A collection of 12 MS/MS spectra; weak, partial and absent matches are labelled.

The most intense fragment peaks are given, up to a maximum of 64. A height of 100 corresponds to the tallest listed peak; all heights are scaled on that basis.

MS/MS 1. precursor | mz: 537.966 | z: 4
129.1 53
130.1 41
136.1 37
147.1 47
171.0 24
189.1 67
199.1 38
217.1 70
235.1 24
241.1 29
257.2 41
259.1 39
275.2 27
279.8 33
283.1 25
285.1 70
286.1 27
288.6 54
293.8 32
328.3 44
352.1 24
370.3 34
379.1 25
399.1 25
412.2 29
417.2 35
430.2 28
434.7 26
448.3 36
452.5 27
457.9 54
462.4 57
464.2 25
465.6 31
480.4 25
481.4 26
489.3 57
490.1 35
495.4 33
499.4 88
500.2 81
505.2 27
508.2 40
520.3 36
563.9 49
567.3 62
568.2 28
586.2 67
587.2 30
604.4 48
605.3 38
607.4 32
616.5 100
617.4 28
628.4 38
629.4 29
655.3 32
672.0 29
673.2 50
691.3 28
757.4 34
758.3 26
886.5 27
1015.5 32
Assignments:
* 147.1 = y1
* 275.2 = y2
* 412.2 = y3
* 499.4 = y4
* 628.4 = y5
* 757.4 = y6
* 886.5 = y7
* 1015.5 = y8
* 508.2 = y8^2+
* 285.1 = b2
* 448.3 = b3
* 129.1 = y1-H2O
* 672.0 = y11-H3PO4^2+
* 430.2 = b3-H2O
* 691.3 = b6-H2O
* 257.2 = a2 or y2-H2O
* 136.1 = Imm-Y
Peptide matches:
1. HFYSSSES[Phospho]EEEEESHKK: possible
2. HFYS[Phospho]SSESEEEEESHKK: unlikely
3. HFYSS[Phospho]SESEEEEESHKK: unlikely
4. HFYSSS[Phospho]ESEEEEESHKK: unlikely
Too few site-determining ions to place the modification firmly.
Neutral mass: 2147.835 Da

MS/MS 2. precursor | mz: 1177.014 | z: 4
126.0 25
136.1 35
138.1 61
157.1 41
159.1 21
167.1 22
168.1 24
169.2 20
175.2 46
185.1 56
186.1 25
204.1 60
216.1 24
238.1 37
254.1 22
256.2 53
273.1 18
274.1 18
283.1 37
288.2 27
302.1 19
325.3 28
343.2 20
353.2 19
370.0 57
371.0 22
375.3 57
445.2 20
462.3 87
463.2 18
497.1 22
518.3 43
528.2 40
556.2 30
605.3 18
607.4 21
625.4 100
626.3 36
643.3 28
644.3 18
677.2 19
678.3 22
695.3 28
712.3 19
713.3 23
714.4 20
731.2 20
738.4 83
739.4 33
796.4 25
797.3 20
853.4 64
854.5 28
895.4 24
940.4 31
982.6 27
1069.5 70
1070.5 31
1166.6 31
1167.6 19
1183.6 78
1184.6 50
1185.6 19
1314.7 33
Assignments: none made
Peptide matches: no peptide assigned
Neutral mass: 4704.027 Da

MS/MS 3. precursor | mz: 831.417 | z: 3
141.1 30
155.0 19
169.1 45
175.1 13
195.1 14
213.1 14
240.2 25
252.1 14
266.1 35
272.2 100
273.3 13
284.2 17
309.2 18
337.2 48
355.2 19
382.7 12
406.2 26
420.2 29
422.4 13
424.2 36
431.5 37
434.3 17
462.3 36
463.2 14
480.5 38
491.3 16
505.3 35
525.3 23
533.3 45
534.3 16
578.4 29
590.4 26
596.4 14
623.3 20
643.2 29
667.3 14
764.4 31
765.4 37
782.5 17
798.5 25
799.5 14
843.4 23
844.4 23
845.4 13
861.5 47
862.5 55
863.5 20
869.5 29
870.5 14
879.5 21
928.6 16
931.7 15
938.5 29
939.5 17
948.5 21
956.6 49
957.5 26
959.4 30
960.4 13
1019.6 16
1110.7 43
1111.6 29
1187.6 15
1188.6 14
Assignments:
* 175.1 = y1
* 272.2 = y2
* 623.3 = y5
* 765.4 = y7
* 862.5 = y8
* 959.4 = y9
* 480.5 = y9^2+
* 1188.6 = y12
* 169.1 = b2
* 266.1 = b3
* 420.2 = b5
* 533.3 = b6
* 798.5 = b9
* 869.5 = b10
* 956.6 = b11
* 1110.7 = b13
* 525.3 = y5-H3PO4
* 596.4 = y6-H3PO4
* 667.3 = y7-H3PO4
* 764.4 = y8-H3PO4
* 844.4 = y8-H2O
* 861.5 = y9-H3PO4
* 431.5 = y9-H3PO4^2+
* 948.5 = y10-H3PO4
* 1019.6 = y11-H3PO4
* 1187.6 = y13-H3PO4
* 938.5 = b11-H2O
* 141.1 = a2
* 928.6 = a11
* 931.7 = y21-H3PO4^2+ or y20^2+
* 534.3 = b6 M+1
* 799.5 = b9 M+1
* 863.5 = y8 M+1
* 870.5 = b10 M+1
* 939.5 = b11-H2O M+1
* 957.5 = b11 M+1
* 960.4 = y9 M+1
* 1111.6 = b13 M+1
Peptide matches:
1. APPGPLPPAASPGPPAASPPAAPSS[Phospho]PR: probable
2. APPGPLPPAASPGPPAASPPAAPS[Phospho]SPR: unlikely
Too few site-determining ions to place the modification firmly.
Neutral mass: 2491.229 Da

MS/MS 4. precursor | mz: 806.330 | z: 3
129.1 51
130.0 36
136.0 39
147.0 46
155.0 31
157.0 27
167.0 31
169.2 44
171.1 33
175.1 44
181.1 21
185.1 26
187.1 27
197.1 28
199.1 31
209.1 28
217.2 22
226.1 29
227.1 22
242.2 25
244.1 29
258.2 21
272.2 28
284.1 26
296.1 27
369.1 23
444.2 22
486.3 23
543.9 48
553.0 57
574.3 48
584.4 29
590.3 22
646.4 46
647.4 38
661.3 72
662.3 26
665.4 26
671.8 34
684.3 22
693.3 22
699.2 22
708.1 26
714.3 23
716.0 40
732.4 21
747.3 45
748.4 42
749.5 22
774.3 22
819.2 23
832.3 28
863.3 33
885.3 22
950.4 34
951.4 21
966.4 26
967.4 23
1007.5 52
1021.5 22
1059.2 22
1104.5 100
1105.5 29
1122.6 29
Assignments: none made
Peptide matches: none found
Neutral mass: 2415.968 Da

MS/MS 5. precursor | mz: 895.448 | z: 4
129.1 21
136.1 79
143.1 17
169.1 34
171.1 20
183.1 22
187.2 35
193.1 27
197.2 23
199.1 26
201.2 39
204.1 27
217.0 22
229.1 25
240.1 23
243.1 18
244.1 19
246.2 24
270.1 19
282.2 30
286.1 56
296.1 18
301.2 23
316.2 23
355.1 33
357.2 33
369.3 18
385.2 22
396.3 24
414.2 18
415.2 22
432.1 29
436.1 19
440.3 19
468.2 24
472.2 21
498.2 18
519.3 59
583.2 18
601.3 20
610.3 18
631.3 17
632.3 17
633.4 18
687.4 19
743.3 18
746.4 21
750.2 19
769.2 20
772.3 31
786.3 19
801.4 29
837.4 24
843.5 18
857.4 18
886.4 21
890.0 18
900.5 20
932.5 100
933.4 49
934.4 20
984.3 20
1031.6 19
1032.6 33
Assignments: none made
Peptide matches: no peptide assigned
Neutral mass: 3577.763 Da

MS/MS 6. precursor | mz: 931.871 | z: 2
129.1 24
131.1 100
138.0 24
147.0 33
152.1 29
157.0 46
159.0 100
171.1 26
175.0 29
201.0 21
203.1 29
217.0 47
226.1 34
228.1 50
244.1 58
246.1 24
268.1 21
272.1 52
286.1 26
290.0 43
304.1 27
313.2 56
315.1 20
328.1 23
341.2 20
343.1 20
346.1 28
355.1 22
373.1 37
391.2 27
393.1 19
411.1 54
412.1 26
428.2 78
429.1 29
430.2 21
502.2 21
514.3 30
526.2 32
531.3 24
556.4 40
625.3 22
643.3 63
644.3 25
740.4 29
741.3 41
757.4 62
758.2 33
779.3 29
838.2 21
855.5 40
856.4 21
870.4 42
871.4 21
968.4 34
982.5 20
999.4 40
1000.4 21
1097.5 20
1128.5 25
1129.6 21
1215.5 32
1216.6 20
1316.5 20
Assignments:
* 147.0 = y1
* 244.1 = y2
* 411.1 = y3
* 526.2 = y4
* 741.3 = y6
* 855.5 = y7
* 968.4 = y8
* 1097.5 = y9
* 159.0 = b2
* 246.1 = b3
* 129.1 = y1-H2O
* 226.1 = y2-H2O
* 313.2 = y3-H3PO4
* 393.1 = y3-H2O
* 428.2 = y4-H3PO4
* 556.4 = y5-H3PO4
* 643.3 = y6-H3PO4
* 757.4 = y7-H3PO4
* 838.2 = y7-NH3
* 870.4 = y8-H3PO4
* 999.4 = y9-H3PO4
* 1128.5 = y10-H3PO4
* 1215.5 = y11-H3PO4
* 1316.5 = y12-H3PO4
* 228.1 = b3-H2O
* 315.1 = b4-H2O
* 531.3 = b6-H2O
* 131.1 = a2
* 429.1 = y4-H3PO4 M+1
* 644.3 = y6-H3PO4 M+1
* 758.2 = y7-H3PO4 M+1
* 856.4 = y7 M+1
* 871.4 = y8-H3PO4 M+1
* 1000.4 = y9-H3PO4 M+1
* 1129.6 = y10-H3PO4 M+1
* 1216.6 = y11-H3PO4 M+1
Peptide matches:
1. SASSDTSEELNSQDS[Phospho]PK picked at isotope +1: confident
Neutral mass: 1861.727 Da (M+1 peak)

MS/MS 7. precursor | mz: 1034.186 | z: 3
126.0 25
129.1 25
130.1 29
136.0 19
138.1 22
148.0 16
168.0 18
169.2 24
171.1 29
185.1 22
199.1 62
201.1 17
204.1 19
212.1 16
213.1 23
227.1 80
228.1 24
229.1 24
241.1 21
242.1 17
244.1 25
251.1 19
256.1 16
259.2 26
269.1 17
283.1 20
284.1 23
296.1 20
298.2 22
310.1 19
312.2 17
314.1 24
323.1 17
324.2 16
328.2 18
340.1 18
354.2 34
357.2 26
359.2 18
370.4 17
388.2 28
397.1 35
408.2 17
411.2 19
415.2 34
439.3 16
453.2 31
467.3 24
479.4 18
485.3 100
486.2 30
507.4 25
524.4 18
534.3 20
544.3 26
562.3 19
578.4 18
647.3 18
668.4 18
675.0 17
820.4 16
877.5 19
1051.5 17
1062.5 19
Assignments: none made
Peptide matches: no confident match
Neutral mass: 3099.536 Da

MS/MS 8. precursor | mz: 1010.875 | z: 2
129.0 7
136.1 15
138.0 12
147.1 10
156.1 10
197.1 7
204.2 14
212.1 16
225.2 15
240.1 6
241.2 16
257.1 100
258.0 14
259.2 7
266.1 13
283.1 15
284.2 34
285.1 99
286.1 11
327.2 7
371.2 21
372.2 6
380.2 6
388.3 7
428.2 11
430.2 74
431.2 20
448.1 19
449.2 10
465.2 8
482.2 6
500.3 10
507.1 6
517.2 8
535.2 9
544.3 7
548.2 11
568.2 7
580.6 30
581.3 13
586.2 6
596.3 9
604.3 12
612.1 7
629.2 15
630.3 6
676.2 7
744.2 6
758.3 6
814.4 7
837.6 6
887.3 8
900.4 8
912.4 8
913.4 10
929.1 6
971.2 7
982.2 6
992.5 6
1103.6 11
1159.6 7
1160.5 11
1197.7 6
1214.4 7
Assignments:
* 147.1 = y1
* 284.2 = y2
* 371.2 = y3
* 500.3 = y4
* 629.2 = y5
* 758.3 = y6
* 887.3 = y7
* 1103.6 = y9
* 285.1 = b2
* 448.1 = b3
* 535.2 = b4
* 482.2 = y4-H2O
* 430.2 = b3-H2O
* 517.2 = b4-H2O
* 604.3 = b5-H3PO4
* 900.4 = b7-H2O
* 257.1 = a2
* 136.1 = Imm-Y
* 372.2 = y3 M+1
* 431.2 = b3-H2O M+1
* 630.3 = y5 M+1
Peptide matches:
1. HFYSS[Phospho]SESEEEEESHK: possible
2. HFYSSS[Phospho]ESEEEEESHK: unlikely
3. HFYS[Phospho]SSESEEEEESHK: unlikely
Too few site-determining ions to place the modification firmly.
Neutral mass: 2019.735 Da

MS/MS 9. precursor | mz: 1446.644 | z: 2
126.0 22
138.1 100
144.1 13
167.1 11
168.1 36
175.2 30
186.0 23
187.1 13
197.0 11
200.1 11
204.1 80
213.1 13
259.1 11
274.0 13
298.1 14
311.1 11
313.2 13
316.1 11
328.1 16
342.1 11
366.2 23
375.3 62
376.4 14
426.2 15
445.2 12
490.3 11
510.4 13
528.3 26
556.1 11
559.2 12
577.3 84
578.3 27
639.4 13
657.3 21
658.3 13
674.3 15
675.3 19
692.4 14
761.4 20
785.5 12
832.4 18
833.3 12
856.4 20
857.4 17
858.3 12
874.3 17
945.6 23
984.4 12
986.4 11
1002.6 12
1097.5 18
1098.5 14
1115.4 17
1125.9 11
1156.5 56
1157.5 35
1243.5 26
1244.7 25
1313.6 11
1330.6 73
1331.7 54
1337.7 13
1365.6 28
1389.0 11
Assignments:
* 175.2 = y1
* 375.3 = y3
* 490.3 = y4
* 577.3 = y5
* 692.4 = y6
* 675.3 = b6
* 874.3 = b8
* 1115.4 = b10
* 1365.6 = b12
* 674.3 = y6-H2O
* 761.4 = y7-H3PO4
* 832.4 = y8-H3PO4
* 945.6 = y9-H3PO4
* 1156.5 = y11-H3PO4
* 1243.5 = y12-H3PO4
* 1330.6 = y13-H3PO4
* 213.1 = b2-H2O
* 342.1 = b3-H2O
* 657.3 = b6-H2O
* 856.4 = b8-H2O
* 984.4 = b9-H2O
* 1097.5 = b10-H2O
* 1337.7 = a12
* 376.4 = y3 M+1
* 578.3 = y5 M+1
* 833.3 = y8-H3PO4 M+1
* 1331.7 = y13-H3PO4 M+1
Peptide matches:
1. ETEGEEQAQLLHVSSPNLAS[Phospho]DSDLSR: probable
Neutral mass: 2891.273 Da

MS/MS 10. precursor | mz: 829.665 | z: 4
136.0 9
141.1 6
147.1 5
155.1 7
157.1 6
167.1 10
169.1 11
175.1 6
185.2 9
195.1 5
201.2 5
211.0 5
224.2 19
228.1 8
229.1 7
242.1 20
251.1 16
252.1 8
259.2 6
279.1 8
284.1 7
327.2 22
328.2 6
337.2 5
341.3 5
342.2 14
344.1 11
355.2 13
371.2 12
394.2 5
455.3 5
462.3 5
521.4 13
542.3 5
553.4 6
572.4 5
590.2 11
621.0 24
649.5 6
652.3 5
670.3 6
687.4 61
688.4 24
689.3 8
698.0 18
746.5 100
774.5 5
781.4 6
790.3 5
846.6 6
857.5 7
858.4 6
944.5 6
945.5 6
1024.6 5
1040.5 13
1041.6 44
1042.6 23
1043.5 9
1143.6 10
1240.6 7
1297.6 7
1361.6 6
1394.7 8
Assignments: none made
Peptide matches: no peptide assigned
Neutral mass: 3314.631 Da

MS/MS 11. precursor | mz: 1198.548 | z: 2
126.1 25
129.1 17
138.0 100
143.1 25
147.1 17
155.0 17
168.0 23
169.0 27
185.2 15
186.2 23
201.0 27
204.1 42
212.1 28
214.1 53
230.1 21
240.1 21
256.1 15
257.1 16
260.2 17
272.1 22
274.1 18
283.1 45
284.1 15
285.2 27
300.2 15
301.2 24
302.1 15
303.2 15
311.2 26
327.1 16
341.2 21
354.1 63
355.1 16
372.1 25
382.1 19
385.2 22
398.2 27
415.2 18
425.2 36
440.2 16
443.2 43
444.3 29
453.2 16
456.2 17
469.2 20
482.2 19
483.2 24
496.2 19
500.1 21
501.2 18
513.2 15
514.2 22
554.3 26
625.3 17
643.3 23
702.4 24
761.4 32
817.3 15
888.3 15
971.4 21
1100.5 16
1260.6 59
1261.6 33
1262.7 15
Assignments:
* 147.1 = y1
* 260.2 = y2
* 444.3 = y4
* 761.4 = y7
* 1260.6 = y12
* 143.1 = b2
* 214.1 = b3
* 285.2 = b4
* 372.1 = b5
* 443.2 = b6
* 514.2 = b7
* 643.3 = b8
* 129.1 = y1-H2O
* 354.1 = b5-H2O
* 425.2 = b6-H2O
* 496.2 = b7-H2O
* 625.3 = b8-H2O
* 186.2 = a3
* 257.1 = a4
* 415.2 = a6
* 355.1 = b5-H2O M+1
* 1261.6 = y12 M+1
Peptide matches:
1. AAAASAAEAGIAT[Phospho]PGTEDSDDALLK: confident
Neutral mass: 2395.081 Da

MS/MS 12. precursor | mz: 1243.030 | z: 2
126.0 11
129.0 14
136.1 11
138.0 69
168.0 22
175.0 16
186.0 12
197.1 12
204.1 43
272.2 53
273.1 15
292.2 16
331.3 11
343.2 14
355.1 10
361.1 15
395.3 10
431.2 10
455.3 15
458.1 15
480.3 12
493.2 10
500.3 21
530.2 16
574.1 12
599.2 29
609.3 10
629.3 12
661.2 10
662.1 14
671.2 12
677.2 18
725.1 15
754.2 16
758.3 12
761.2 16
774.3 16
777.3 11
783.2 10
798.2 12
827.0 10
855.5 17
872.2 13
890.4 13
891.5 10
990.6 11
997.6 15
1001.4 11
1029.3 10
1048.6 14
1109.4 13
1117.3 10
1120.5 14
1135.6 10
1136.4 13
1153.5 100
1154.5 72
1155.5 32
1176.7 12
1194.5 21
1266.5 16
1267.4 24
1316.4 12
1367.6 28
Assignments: none made
Peptide matches: no peptide assigned
Neutral mass: 2484.045 Da

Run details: organism=Mus musculus. MS instrument: Orbitrap Fusion Lumos. MS2 resolution: low (0.5 m/z tolerance).